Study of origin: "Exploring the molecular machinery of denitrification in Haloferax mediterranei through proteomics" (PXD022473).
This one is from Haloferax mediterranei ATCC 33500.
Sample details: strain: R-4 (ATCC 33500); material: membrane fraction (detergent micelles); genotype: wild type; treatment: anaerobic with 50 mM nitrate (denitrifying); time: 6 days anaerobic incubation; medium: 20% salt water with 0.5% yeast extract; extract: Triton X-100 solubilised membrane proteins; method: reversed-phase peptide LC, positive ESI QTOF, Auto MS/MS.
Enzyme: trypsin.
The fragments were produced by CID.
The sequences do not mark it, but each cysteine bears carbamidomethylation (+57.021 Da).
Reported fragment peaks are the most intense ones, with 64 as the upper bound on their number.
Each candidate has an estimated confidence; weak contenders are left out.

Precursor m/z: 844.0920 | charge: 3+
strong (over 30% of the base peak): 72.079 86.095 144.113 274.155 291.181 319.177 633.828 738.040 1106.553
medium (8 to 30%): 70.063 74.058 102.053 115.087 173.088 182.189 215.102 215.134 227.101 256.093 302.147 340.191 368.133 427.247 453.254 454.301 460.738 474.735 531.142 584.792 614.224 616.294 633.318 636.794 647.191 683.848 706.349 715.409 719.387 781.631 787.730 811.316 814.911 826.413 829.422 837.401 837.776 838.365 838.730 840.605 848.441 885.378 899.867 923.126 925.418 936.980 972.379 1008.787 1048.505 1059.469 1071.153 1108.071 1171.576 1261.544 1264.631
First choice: no peptide assigned
Neutral mass: 2529.254 Da